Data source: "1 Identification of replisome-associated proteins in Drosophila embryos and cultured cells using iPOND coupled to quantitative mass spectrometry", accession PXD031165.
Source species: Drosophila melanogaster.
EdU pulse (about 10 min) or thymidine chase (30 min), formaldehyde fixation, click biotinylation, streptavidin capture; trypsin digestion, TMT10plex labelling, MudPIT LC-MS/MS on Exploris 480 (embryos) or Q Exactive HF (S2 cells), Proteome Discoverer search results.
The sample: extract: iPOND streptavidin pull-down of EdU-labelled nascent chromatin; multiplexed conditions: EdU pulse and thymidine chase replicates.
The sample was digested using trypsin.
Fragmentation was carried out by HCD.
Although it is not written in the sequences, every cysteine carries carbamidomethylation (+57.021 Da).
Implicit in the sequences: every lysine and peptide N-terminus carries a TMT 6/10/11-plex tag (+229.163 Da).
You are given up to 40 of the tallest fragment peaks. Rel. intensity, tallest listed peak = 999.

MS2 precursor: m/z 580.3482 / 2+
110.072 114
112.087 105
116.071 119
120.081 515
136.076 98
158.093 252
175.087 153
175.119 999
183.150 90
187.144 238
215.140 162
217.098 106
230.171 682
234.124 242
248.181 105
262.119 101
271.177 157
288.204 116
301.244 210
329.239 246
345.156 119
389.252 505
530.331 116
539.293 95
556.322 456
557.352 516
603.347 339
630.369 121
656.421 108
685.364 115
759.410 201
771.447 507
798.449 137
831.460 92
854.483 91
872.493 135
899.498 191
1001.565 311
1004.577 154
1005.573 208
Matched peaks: y1 at 175.119 | tag ion at 230.171 | b3 at 557.352 | b5 at 771.447 | y3 at 389.252 | y5 at 603.347 | y1-NH3 at 158.093 | b1 at 329.239 | internal-TI-CO at 187.144 | a1 at 301.244 | internal-TI at 215.140 | y2-NH3 at 271.177 | b6 at 872.493 | y2 at 288.204 | b4 at 656.421 | imm. R-NH3 at 112.087 | y7 at 831.460 | b6-H2O at 854.483
Rank 1: VIDVDTIR
Match confidence: very high, 99%
Modifications: only the fixed ones
Theoretical neutral mass: 1158.6811 Da
Backbone bonds with an ion: 6 of 7
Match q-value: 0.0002
Organism: Drosophila melanogaster
Measured neutral mass: 1158.682 Da